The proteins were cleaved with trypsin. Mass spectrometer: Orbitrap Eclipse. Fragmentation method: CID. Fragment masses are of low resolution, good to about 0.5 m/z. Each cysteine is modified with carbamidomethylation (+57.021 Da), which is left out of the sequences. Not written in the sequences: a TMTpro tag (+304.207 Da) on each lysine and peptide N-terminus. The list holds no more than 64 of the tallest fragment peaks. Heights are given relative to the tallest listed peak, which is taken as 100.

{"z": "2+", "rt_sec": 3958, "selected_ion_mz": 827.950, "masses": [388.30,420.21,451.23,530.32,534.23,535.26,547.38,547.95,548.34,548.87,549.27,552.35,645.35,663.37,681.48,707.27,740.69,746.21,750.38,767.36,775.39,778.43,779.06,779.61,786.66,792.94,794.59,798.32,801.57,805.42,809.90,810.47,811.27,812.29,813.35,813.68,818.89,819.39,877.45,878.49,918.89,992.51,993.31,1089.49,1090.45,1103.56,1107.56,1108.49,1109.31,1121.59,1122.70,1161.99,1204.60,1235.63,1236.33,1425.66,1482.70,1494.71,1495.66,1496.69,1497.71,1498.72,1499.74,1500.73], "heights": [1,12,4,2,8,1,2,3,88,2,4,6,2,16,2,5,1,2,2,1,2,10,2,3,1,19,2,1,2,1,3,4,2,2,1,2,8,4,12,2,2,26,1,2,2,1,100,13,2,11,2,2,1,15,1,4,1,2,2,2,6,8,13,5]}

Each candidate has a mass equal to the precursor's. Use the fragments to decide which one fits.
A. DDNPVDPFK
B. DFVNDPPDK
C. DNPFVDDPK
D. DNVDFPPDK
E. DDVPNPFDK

Chosen: C (DNPFVDDPK). b and y ions that find a matching peak: 7 for A, 7 for B, 12 for C, 9 for D and 7 for E.

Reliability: confident, 99%
What each peak is: {"b1+": 420.21, "y1+": 451.23, "b2+": 534.23, "b2+ iso1": 535.26, "y2+": 548.34, "y7-H2O++": 552.35, "y3-H2O+": 645.35, "y3+": 663.37, "y4+": 778.43, "parent-H2O++": 818.89, "y5+ or b5+": 877.45, "b6+": 992.51, "b6+ iso1": 993.31, "b7+": 1107.56, "b7+ iso1": 1108.49, "y7+": 1121.59, "y7+ iso1": 1122.70, "y8+": 1235.63}